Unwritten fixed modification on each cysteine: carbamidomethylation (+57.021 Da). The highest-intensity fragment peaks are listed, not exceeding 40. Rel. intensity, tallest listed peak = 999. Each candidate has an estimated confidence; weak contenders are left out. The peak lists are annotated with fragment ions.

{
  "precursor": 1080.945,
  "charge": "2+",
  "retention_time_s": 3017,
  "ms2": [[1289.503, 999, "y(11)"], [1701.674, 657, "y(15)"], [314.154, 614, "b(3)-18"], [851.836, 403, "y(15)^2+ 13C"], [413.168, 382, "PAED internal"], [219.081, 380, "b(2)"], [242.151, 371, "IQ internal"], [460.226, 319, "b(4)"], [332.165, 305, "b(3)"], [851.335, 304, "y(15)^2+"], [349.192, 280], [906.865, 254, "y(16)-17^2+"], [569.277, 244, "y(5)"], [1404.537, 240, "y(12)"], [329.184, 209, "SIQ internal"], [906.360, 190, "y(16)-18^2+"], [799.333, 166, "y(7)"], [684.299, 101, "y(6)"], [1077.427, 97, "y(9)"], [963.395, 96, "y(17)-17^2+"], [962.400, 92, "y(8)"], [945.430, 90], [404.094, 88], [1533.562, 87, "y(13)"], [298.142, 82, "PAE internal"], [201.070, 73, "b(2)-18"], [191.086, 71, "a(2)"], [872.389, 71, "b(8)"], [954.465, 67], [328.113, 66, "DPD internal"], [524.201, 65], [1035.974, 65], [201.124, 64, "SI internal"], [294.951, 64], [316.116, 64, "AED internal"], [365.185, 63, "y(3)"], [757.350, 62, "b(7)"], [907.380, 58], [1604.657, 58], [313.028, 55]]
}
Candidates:
* MSIQPAEDPDDYDDGFSMK (very high, 99%)
PTMs: none
Formula: C91H133N21O36S2
Monoisotopic mass: 2159.8664 Da
Share of listed intensity explained: 89%
Bond coverage: 12 of 18
From protein: SWI/SNF-related matrix-associated actin-dependent regulator of chromatin subfamily E member 1 (SMARCE1, Q969G3)
Position in protein: 171-189
Order not shown by the fragments: M1-S2, P5-A6, P9-D10, G15-F16, S17-K19

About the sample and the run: The origin of the sample is Homo sapiens. Frag. method: HCD.